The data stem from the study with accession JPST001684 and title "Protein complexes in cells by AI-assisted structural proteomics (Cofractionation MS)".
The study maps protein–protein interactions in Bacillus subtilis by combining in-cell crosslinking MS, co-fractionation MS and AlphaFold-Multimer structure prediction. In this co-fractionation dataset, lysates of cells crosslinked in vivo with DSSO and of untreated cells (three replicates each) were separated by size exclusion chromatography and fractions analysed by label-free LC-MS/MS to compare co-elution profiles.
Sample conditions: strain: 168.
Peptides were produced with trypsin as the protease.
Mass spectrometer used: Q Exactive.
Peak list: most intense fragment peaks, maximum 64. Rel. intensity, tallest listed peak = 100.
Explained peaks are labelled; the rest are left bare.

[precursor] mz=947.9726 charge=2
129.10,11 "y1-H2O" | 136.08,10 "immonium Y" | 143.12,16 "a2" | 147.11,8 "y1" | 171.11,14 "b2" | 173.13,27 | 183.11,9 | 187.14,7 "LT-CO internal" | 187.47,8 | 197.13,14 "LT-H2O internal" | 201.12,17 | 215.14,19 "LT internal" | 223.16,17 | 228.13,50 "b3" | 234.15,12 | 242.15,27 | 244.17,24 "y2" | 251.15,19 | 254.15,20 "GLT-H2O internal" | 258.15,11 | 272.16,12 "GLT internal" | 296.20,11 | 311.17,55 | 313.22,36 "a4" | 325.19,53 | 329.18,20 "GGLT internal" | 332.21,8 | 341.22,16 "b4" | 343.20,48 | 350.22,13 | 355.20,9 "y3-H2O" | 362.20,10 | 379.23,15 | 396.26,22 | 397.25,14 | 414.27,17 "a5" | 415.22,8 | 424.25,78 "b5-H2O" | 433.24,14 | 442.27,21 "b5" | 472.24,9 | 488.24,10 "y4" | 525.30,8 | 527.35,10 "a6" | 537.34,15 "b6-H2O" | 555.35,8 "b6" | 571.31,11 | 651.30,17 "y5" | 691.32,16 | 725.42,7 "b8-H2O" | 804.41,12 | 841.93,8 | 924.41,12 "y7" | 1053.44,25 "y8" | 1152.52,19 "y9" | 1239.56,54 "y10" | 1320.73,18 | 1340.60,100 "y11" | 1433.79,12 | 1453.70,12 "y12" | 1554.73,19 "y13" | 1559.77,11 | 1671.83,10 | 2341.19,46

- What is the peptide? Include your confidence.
  LGGLTITSVESWYDEPK, 99%

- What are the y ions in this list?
  y1, y2, y4, y5, y7, y8, y9, y10, y11, y12 and y13.